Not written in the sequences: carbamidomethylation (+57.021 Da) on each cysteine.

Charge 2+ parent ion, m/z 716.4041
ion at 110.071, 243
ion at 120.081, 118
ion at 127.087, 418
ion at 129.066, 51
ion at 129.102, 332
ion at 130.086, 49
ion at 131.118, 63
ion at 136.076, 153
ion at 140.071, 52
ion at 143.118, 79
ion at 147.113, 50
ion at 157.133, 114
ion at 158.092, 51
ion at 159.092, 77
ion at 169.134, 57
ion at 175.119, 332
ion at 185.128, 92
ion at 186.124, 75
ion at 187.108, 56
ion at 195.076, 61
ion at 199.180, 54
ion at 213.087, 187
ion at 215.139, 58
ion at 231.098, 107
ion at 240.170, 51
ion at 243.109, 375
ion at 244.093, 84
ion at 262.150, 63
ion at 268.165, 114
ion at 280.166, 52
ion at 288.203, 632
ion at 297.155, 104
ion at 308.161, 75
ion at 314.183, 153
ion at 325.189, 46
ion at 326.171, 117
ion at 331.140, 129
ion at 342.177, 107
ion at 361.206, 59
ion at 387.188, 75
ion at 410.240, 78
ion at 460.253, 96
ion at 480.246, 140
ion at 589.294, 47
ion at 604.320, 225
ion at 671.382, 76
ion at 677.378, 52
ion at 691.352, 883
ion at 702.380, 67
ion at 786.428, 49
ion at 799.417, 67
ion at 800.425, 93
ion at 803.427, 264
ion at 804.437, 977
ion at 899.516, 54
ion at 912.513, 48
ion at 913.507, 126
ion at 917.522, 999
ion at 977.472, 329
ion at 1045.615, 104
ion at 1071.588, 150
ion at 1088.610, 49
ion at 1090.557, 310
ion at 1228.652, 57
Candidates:
* (+43.01)-ETLKLISGWVSR | 60%
* ETLK(+43.01)LISGWVSR | 35%
Protein match: Exportin-1 (XPO1, O14980) | Taxon: Homo sapiens
Fragment assignments (first sequence):
ion	m/z
y1	175.119
y2	262.150
y5	604.320
y6	691.352
y7	804.437
y8	917.522
y9	1045.615
b3	387.188
b9	1071.588
y1-NH3	158.092
y7-H2O	786.428
y8-H2O	899.516
SGW internal	331.140
immonium W	159.092

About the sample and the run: Species of origin: Homo sapiens. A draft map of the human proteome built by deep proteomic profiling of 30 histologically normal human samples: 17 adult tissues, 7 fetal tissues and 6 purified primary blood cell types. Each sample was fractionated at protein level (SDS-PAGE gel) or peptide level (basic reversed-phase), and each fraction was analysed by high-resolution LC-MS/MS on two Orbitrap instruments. Experimental condition: clinical group: histologically normal; time: adult; material: CD4+ T cells; extract: SDS-PAGE gel protein fractionation; method: gel fractionation, LTQ Orbitrap Velos; fraction: 35. Enzyme: trypsin. Fragment ions were generated by HCD.